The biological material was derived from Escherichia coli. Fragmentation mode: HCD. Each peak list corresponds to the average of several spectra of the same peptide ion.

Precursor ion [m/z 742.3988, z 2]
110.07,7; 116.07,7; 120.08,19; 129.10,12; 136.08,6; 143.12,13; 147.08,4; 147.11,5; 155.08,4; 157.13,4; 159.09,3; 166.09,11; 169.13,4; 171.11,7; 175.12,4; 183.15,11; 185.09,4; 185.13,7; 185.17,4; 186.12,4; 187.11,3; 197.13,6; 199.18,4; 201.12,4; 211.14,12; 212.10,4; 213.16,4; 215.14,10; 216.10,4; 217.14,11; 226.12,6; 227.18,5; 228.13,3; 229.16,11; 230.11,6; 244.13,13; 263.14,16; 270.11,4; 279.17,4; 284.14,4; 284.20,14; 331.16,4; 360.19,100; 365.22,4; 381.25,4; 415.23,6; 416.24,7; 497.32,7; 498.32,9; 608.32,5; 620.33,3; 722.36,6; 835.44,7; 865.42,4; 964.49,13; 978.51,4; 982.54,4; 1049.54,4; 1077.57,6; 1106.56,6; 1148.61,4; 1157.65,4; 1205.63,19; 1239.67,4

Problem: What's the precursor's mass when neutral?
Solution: 1482.783 Da, from (m/z − 1.00728) × 2.

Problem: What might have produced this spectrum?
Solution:
1. VSGNIHNIELAGIF (99%)

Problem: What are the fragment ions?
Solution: 1205.63 -> b12, 120.08 -> immonium F, 964.49 -> b9, 244.13 -> b3, 166.09 -> y1, 835.44 -> b8, 110.07 -> immonium H, 226.12 -> b3-H2O, 1077.57 -> b10, 722.36 -> b7, 608.32 -> b6, 1148.61 -> b11, 279.17 -> y2, 187.11 -> b2

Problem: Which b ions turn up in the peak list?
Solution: b2, b3, b6, b7, b8, b9, b10, b11 and b12.

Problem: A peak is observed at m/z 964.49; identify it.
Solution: Identity of m/z 964.49: b9 - the first 9 residues (VSGNIHNIE), charge 1+.

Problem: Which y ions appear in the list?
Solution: y1 and y2.